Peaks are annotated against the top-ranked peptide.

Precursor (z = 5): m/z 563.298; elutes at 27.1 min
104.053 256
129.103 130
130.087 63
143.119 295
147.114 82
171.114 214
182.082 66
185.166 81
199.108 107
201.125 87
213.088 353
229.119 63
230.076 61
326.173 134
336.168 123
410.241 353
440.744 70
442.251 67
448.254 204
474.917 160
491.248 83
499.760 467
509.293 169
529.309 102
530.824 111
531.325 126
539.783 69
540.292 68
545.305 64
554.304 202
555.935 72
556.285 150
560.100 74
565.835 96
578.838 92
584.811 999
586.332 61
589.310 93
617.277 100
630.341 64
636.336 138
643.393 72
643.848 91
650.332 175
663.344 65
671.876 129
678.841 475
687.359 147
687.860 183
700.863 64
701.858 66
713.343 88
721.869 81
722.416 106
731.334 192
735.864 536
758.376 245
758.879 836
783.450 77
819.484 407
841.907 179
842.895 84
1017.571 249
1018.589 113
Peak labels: 147.11 [y1+], 722.42 [y6+], 819.48 [y7+], 410.24 [y7++], 1017.57 [y9+], 509.29 [y9++], 565.84 [y10++], 671.88 [y12++], 448.25 [y12+++], 336.17 [b5++], 499.76 [b8++], 584.81 [b10++], 650.33 [b11++], 678.84 [b12++], 735.86 [b13++], 841.91 [b15++], 129.10 [y1-H2O+], 130.09 [y1-NH3+], 491.25 [b8-NH3++], 143.12 [internal-LG-CO], 171.11 [internal-LG], 199.11 [internal-PT], 201.13 [internal-ID-CO], 213.09 [internal-PD], 229.12 [internal-ID], 326.17 [internal-PDL], 104.05 [Imm-M]
Interpretation: RRNEDVIDLGMGNPDLPTPPHIVEK (high)
Molecular formula: C121H198N36O39S | Theoretical neutral mass: 2811.4338 Da | Cleavages seen: 11 of 24 | Order taken from the database: R1-D5, V6-D8, L9-G10, P14-D15, P17-T18, P20-E24

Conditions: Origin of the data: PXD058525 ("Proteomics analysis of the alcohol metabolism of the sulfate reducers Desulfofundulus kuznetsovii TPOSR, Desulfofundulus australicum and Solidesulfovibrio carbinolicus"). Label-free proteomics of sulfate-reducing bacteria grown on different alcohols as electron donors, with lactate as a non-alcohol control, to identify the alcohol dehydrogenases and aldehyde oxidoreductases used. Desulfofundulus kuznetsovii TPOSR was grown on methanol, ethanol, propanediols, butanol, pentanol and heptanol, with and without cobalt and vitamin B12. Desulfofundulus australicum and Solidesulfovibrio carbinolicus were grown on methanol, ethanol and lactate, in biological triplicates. Peptides were generated by digestion with trypsin. MS2 spectra: HCD, acquired on Orbitrap Exploris 480.